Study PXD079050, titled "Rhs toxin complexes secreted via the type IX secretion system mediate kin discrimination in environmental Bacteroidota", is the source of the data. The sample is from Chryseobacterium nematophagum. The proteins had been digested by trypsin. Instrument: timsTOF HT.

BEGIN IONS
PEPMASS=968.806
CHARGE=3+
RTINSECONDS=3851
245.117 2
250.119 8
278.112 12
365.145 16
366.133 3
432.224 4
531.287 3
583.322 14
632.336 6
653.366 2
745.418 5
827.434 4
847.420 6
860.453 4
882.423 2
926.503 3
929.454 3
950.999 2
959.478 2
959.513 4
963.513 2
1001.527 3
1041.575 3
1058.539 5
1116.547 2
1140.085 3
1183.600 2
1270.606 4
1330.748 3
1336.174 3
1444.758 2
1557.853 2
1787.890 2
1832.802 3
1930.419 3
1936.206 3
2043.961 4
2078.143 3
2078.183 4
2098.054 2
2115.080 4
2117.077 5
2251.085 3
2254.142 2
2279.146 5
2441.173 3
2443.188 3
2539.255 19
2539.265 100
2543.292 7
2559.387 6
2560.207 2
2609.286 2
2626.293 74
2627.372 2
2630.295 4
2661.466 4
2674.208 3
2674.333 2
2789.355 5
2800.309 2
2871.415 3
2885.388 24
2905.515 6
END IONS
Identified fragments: 250.119 -> a2; 278.112 -> b2; 365.145 -> b3; 432.224 -> y4; 531.287 -> y5; 632.336 -> y6; 745.418 -> y7; 860.453 -> y8; 950.999 -> y17^2; 959.513 -> y9; 1001.527 -> y18^2; 1058.539 -> y19^2; 1140.085 -> y20^2; 1444.758 -> y13; 1557.853 -> y14; 1787.890 -> y16; 2043.961 -> b17; 2098.054 -> y19-18; 2279.146 -> y20; 2539.255 -> y22; 2609.286 -> y23-17; 2626.293 -> y23; 2789.355 -> y24
Assignment: NYSPYYNTIDDLKDQ(+0.98)IVDLTVGNNK picked at isotope +1 - 90%
Explained intensity: 43%; Cleavages seen: 16 of 24; Source protein: Keratin, type I cytoskeletal 9 (KRT9, P35527); Location: 200-224; Organism: Homo sapiens